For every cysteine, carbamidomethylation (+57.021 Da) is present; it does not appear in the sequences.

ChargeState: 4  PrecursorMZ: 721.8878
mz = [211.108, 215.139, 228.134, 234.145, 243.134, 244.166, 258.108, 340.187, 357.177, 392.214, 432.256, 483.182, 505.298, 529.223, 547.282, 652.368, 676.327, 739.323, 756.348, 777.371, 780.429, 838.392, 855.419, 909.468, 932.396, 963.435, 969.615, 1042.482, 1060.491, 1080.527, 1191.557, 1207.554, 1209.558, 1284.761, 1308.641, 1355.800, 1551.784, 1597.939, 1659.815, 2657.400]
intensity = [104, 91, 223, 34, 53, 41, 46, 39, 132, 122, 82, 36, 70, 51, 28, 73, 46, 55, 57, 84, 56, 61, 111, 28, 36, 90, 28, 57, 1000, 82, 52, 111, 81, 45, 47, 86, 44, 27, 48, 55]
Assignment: VQEIASDLKIKPLELFPGETEDERK (fairly confident)
Precursor error: -0.3 ppm | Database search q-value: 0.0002 | Source protein: Putative guanosine polyphosphate pyrophosphohydrolase/synthetase (NVIE_011070, A0A060HP45) | Position in protein: 127-151 | Residues whose order the peaks leave open: V1-Q2, I4-K11, P12-L15, G18-E19, E23-K25
Labelled peaks: y9+ = 1060.491, b2+ = 228.134, b3+ = 357.177, y10+ = 1207.554, b2-NH3+ = 211.108, int EI-CO = 215.139, y8+ = 963.435, y6+ = 777.371, y3+ = 432.256, y9-H2O+ = 1042.482, y23+ = 2657.400, int EI = 243.134, y14+ = 1659.815, y5+ = 676.327, int QE = 258.108, int PLE = 340.187, y4+ = 547.282

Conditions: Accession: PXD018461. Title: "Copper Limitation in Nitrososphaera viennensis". Species sampled: Nitrososphaera viennensis EN76. Conditions of this sample: strain: EN76; material: cells; treatment: copper limitation (TETA chelator); time: 13 days; extract: TRIzol protein extract. The sample was digested using trypsin. The instrument used was Q Exactive Plus. Fragments with a clear isotope pattern were recalculated as singly charged ions.